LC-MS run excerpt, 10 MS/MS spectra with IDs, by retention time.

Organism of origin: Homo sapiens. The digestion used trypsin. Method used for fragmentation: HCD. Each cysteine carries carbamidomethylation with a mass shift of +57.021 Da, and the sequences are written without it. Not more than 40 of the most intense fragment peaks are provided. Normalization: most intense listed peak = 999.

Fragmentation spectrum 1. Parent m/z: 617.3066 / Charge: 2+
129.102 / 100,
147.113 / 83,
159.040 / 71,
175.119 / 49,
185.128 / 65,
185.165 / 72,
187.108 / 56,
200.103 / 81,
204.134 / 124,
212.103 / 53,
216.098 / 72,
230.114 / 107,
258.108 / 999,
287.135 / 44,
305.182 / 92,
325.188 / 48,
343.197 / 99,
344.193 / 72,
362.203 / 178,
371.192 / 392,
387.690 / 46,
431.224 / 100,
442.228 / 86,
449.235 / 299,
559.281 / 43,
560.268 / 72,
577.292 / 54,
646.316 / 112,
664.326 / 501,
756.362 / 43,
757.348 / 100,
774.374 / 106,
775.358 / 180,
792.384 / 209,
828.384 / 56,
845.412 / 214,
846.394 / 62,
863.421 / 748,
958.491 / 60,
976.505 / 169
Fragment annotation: [(147.11, "y1"), (204.13, "y2"), (305.18, "y3"), (362.20, "y4"), (449.24, "y5"), (577.29, "y6"), (664.33, "y7"), (792.38, "y8"), (863.42, "y9"), (976.51, "y10"), (159.04, "b1"), (258.11, "b2"), (371.19, "b3"), (442.23, "b4"), (129.10, "y1-18"), (187.11, "y2-17"), (344.19, "y4-18"), (431.22, "y5-18"), (559.28, "y6-18"), (560.27, "y6-17"), (646.32, "y7-18"), (774.37, "y8-18"), (775.36, "y8-17"), (387.69, "y8-18(2+)"), (845.41, "y9-18"), (846.39, "y9-17"), (958.49, "y10-18"), (230.11, "a2"), (343.20, "a3"), (185.13, "int(IA)"), (200.10, "int(AQ)"), (216.10, "int(QS)"), (287.14, "int(AQS)")]
Rank 1: [+43.0058]-DVIAQSQSGTGK [99%]
Modified residues: carbamylation on the N-terminus
Organism: Homo sapiens

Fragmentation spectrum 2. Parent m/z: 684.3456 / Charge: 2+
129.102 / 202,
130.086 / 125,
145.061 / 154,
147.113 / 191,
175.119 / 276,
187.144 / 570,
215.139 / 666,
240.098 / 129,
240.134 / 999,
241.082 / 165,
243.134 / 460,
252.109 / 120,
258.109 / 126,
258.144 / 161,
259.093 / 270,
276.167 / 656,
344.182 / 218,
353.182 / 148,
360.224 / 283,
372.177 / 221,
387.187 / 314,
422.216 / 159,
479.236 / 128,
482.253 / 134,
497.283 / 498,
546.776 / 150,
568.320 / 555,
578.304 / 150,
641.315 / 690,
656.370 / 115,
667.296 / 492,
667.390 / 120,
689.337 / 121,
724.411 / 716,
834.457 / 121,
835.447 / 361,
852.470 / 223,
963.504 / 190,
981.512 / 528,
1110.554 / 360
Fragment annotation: [(147.11, "y1"), (360.22, "y3"), (497.28, "y4"), (568.32, "y5"), (667.39, "y6"), (724.41, "y7"), (852.47, "y8"), (981.51, "y9"), (1110.55, "y10"), (145.06, "b1"), (258.14, "b2"), (387.19, "b3"), (129.10, "y1-18"), (130.09, "y1-17"), (835.45, "y8-17"), (963.50, "y9-18"), (482.25, "y9-18(2+)"), (546.78, "y10-18(2+)"), (240.13, "b2-18"), (215.14, "int(LE-28)"), (240.10, "int(EQ-18)"), (241.08, "int(EE-18)"), (243.13, "int(LE)"), (252.11, "int(HN)"), (258.11, "int(EQ)"), (259.09, "int(EE)"), (372.18, "int(LEE)"), (422.22, "int(VAHN)")]
Rank 1: [+43.0058]-TLEEQGVAHNVK [90%]
Modified residues: carbamylation on the N-terminus
Organism: Homo sapiens

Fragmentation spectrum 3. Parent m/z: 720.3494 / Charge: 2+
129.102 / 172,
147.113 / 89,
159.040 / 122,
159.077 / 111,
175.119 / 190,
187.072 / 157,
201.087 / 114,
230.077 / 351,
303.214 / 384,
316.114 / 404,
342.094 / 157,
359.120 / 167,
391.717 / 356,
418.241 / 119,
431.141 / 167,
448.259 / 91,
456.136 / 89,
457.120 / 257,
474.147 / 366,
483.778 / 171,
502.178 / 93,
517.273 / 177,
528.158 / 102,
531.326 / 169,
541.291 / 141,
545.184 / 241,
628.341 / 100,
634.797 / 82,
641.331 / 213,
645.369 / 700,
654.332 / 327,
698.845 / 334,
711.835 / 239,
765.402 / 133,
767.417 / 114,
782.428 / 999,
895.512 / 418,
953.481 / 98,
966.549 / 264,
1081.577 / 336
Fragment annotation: [(147.11, "y1"), (303.21, "y2"), (418.24, "y3"), (531.33, "y4"), (645.37, "y5"), (782.43, "y6"), (391.72, "y6(2+)"), (895.51, "y7"), (448.26, "y7(2+)"), (966.55, "y8"), (483.78, "y8(2+)"), (1081.58, "y9"), (541.29, "y9(2+)"), (641.33, "y11(2+)"), (159.04, "b1"), (230.08, "b2"), (359.12, "b3"), (474.15, "b4"), (545.18, "b5"), (129.10, "y1-18"), (628.34, "y5-17"), (765.40, "y6-17"), (456.14, "b4-18"), (711.84, "precursor-17(2+)"), (159.08, "int(DA-28)"), (187.07, "int(DA)"), (201.09, "int(AE)"), (316.11, "int(AED)")]
Rank 1: [+43.0058]-DAEDALHNLDRK [99%]
Modified residues: carbamylation on the N-terminus
Organism: Homo sapiens

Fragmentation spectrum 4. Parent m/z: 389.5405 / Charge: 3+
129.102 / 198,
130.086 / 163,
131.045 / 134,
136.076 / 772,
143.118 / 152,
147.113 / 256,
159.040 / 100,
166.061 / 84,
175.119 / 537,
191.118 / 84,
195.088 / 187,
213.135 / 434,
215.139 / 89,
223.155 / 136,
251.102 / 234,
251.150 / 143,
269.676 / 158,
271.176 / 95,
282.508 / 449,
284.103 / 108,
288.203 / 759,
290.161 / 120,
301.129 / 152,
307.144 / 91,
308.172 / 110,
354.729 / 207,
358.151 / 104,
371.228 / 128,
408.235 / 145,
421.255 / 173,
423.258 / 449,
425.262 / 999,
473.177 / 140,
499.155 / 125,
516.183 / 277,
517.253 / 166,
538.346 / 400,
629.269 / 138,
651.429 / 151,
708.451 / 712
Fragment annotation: [(175.12, "y1"), (288.20, "y2"), (425.26, "y3"), (213.14, "y3(2+)"), (538.35, "y4"), (269.68, "y4(2+)"), (651.43, "y5"), (708.45, "y6"), (354.73, "y6(2+)"), (423.26, "y7(2+)"), (282.51, "y7(3+)"), (159.04, "b1"), (516.18, "b4"), (629.27, "b5"), (271.18, "y2-17"), (408.24, "y3-17"), (131.05, "a1"), (195.09, "int(HG)"), (223.16, "int(IH-28)"), (251.15, "int(IH)"), (301.13, "int(YH)"), (308.17, "int(HGL)"), (358.15, "int(YHG)"), (421.26, "int(HGLI)"), (136.08, "Y immonium")]
Rank 1: [+43.0058]-DYHGLIHIR [99%]
Modified residues: carbamylation on the N-terminus
Organism: Homo sapiens

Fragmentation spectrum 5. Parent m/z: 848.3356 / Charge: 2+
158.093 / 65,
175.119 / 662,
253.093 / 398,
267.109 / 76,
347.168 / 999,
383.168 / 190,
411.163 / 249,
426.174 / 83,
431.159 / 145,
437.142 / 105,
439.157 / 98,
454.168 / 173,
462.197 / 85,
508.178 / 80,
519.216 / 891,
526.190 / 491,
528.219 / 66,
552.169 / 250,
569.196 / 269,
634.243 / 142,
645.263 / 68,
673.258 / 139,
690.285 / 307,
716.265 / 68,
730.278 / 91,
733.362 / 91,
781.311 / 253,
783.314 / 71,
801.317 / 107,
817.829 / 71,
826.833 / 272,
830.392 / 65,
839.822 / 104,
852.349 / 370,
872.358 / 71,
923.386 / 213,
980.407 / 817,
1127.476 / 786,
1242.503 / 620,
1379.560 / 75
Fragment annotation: [(175.12, "y1"), (347.17, "y3"), (462.20, "y4"), (519.22, "y5"), (634.24, "y6"), (781.31, "y7"), (852.35, "y8"), (923.39, "y9"), (980.41, "y10"), (1127.48, "y11"), (1242.50, "y12"), (1379.56, "y13"), (690.29, "y13(2+)"), (783.31, "y15(2+)"), (454.17, "b4"), (569.20, "b5"), (716.27, "b6"), (158.09, "y1-17"), (426.17, "a4"), (839.82, "precursor-17(2+)"), (253.09, "int(HD)"), (267.11, "int(EH)"), (439.16, "int(GEHD)")]
Rank 1: [+43.0058]-SGEHDFGAAFDGDGDR [99%]
Modified residues: carbamylation on the N-terminus
Organism: Homo sapiens

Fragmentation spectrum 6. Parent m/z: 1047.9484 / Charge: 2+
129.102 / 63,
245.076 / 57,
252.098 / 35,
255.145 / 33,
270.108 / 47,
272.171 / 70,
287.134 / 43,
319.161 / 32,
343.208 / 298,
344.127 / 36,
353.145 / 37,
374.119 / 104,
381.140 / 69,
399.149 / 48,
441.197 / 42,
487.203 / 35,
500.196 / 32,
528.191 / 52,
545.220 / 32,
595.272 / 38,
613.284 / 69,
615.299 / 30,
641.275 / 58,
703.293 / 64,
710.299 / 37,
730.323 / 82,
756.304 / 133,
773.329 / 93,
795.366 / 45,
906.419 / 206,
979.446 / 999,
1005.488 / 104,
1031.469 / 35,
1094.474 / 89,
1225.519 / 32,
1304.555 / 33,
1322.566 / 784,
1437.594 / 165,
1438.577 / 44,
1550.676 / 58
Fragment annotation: [(272.17, "y2"), (343.21, "y3"), (795.37, "y7"), (979.45, "y9"), (1094.47, "y10"), (1225.52, "y11"), (1322.57, "y12"), (1437.59, "y13"), (1550.68, "y14"), (287.13, "b2"), (545.22, "b4"), (773.33, "b6"), (255.15, "y2-17"), (1304.56, "y12-18"), (710.30, "y13-18(2+)"), (270.11, "b2-17"), (399.15, "b3-17"), (528.19, "b4-17"), (641.28, "b5-17"), (756.30, "b6-17"), (245.08, "int(DE)"), (344.13, "int(DPM)"), (374.12, "int(DEE)"), (487.20, "int(DEEL)")]
Rank 1: [+43.0058]-KDEELDPMDPSSYSDAPR [99%]
Modified residues: carbamylation on the N-terminus
Organism: Homo sapiens

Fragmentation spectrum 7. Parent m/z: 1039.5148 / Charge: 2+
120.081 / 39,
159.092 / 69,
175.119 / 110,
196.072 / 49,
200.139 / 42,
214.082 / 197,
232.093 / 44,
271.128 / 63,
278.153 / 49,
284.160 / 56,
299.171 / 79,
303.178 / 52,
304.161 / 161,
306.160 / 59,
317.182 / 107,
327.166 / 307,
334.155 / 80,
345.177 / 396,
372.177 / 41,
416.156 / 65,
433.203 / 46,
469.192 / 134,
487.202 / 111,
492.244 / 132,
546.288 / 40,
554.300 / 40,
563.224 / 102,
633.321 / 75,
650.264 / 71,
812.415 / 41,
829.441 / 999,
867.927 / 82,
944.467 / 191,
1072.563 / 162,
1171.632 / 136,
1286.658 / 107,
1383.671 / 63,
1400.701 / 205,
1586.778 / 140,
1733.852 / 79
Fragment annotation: [(175.12, "y1"), (304.16, "y2"), (433.20, "y3"), (546.29, "y4"), (633.32, "y5"), (829.44, "y7"), (944.47, "y8"), (1072.56, "y9"), (1171.63, "y10"), (1286.66, "y11"), (1400.70, "y12"), (1586.78, "y13"), (1733.85, "y14"), (232.09, "b2"), (345.18, "b3"), (492.24, "b4"), (812.42, "y7-17"), (1383.67, "y12-17"), (214.08, "b2-18"), (327.17, "b3-18"), (317.18, "a3"), (284.16, "int(PVS)"), (306.16, "int(FW-28)"), (334.16, "int(FW)"), (372.18, "int(IEE)"), (416.16, "int(WND)"), (563.22, "int(FWND)"), (120.08, "F immonium"), (159.09, "W immonium")]
Rank 1: [+43.0058]-TSIFWNDVKDPVSIEER [99%]
Modified residues: carbamylation on the N-terminus
Organism: Homo sapiens

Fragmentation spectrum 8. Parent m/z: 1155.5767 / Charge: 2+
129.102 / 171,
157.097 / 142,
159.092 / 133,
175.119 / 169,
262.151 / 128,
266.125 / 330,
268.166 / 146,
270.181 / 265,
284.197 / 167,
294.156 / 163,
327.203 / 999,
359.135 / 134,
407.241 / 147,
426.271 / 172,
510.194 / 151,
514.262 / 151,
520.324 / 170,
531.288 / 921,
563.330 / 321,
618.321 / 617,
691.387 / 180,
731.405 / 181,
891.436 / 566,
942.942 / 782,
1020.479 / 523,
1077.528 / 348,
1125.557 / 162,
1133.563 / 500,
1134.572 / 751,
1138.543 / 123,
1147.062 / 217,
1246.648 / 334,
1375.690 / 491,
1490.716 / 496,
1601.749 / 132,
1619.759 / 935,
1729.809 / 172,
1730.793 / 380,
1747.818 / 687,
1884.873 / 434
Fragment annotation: [(175.12, "y1"), (262.15, "y2"), (531.29, "y5"), (618.32, "y6"), (731.41, "y7"), (891.44, "y8"), (1020.48, "y9"), (1133.56, "y10"), (1246.65, "y11"), (1375.69, "y12"), (1490.72, "y13"), (1619.76, "y14"), (1747.82, "y15"), (1884.87, "y16"), (942.94, "y16(2+)"), (1077.53, "y19(2+)"), (157.10, "b1"), (270.18, "b2"), (327.20, "b3"), (426.27, "b4"), (563.33, "b5"), (691.39, "b6"), (514.26, "y5-17"), (1601.75, "y14-18"), (1729.81, "y15-18"), (1730.79, "y15-17"), (129.10, "a1"), (1147.06, "precursor-17(2+)"), (266.13, "int(HQ)"), (294.16, "int(GVH)"), (407.24, "int(IGVH)"), (510.19, "int(HQED)")]
Rank 1: [+43.0058]-IIGVHQEDELLECLSPATSR [99%]
Modified residues: carbamylation on the N-terminus
Organism: Homo sapiens

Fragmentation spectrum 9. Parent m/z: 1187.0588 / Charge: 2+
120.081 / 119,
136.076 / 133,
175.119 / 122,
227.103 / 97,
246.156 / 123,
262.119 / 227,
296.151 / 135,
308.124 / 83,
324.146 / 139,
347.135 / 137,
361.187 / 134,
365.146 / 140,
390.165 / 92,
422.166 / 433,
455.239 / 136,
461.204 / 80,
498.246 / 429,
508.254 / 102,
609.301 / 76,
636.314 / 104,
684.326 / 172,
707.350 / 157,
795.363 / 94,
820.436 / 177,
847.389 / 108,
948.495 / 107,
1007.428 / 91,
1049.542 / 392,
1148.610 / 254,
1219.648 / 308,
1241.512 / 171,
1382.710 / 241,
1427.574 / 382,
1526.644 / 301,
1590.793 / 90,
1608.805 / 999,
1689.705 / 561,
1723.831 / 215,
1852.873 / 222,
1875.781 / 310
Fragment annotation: [(175.12, "y1"), (508.25, "y4"), (636.31, "y5"), (707.35, "y6"), (820.44, "y7"), (948.50, "y8"), (1049.54, "y9"), (1148.61, "y10"), (1219.65, "y11"), (1382.71, "y12"), (1608.81, "y14"), (1723.83, "y15"), (1852.87, "y16"), (365.15, "b3"), (422.17, "b4"), (1590.79, "y14-18"), (347.14, "b3-18"), (227.10, "int(PE)"), (308.12, "int(SYG)"), (390.17, "int(PEY)"), (461.20, "int(PEYA)"), (136.08, "Y immonium")]
Rank 1: [+43.0058]-ASYGVEDPEYAVTQLAQTTMR [99%]
Modified residues: carbamylation on the N-terminus
Organism: Homo sapiens

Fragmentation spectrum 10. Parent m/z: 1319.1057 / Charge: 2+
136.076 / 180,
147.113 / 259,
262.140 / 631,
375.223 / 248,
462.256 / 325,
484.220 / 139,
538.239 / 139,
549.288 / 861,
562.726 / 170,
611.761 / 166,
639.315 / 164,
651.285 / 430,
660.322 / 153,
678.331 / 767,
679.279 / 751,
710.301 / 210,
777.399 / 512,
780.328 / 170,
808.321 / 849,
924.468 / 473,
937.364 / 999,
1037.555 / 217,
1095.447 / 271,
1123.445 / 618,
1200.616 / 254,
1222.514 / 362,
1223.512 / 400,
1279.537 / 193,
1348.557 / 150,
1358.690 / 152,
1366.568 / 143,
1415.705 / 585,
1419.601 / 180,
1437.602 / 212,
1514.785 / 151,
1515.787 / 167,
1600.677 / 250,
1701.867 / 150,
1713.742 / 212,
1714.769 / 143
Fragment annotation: [(147.11, "y1"), (262.14, "y2"), (375.22, "y3"), (462.26, "y4"), (549.29, "y5"), (678.33, "y6"), (777.40, "y7"), (924.47, "y8"), (1037.56, "y9"), (1200.62, "y10"), (1358.69, "y12"), (1415.71, "y13"), (1514.79, "y14"), (679.28, "b7"), (808.32, "b8"), (937.36, "b9"), (1123.45, "b10"), (1222.51, "b11"), (1279.54, "b12"), (1366.57, "b13"), (1437.60, "b14"), (1600.68, "b15"), (1713.74, "b16"), (660.32, "y6-18"), (1348.56, "b13-18"), (1419.60, "b14-18"), (710.30, "b14-18(2+)"), (136.08, "Y immonium"), (1223.51, "b11 13C"), (1515.79, "y14 13C")]
Rank 1: [+43.0058]-AAGQNGHEEWVGSAYLFVESSLDK [90%]
Modified residues: carbamylation on the N-terminus
Organism: Homo sapiens